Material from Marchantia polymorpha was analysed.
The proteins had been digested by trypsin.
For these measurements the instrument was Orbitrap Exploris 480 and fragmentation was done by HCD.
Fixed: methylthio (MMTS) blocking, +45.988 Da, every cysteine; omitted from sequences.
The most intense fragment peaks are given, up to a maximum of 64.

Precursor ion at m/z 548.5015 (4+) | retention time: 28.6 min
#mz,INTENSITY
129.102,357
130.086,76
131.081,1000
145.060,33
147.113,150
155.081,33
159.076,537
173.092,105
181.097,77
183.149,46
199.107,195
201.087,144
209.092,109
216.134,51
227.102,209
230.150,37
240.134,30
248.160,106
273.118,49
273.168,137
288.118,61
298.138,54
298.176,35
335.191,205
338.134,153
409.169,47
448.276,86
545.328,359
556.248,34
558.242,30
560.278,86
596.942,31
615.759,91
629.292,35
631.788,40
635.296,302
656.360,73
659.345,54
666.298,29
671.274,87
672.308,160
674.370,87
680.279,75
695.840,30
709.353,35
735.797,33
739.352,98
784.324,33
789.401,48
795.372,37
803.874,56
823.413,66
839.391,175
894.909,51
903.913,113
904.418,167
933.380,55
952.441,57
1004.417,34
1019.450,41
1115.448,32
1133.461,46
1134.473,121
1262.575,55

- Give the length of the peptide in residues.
  Residues: 20.

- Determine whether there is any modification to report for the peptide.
  None to report.

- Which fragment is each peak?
  129.10 y(1)-H2O; 130.09 y(1)-NH3; 131.08 a(2); 147.11 y(1); 159.08 b(2); 173.09 AE-CO internal; 199.11 EP-CO internal; 201.09 AE internal; 209.09 EP-H2O internal; 216.13 SK internal; 227.10 EP internal; 230.15 y(2)-H2O; 248.16 y(2); 273.17 y(5)++; 288.12 b(3); 298.14 AEP internal; 298.18 PLS internal; 335.19 y(3); 448.28 y(4); 545.33 y(5); 631.79 y(11)++; 635.30 y(17)+++; 656.36 y(6)-H2O; 674.37 y(6); 695.84 y(12)++; 739.35 y(13)++; 789.40 y(7); 803.87 y(14)++; 839.39 y(15)++; 894.91 y(16)-H2O++; 903.91 y(16)++; 904.42 y(8); 952.44 y(17)++; 1019.45 y(9); 1134.47 y(10); 1262.58 y(11)

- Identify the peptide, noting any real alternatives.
  - SAEPEAESKKDDDDEPLSTK: 0.99

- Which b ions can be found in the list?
  b2 and b3.

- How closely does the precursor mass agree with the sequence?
  Error in ppm: -2.0 (calculated m/z 548.5026).

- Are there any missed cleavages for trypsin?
  Cleavage did not occur after K9 and K10; the total is 2.

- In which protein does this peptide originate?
  Tudor domain-containing protein (Mp_3g13850, A0AAF6B0I8), residues 1876 to 1895.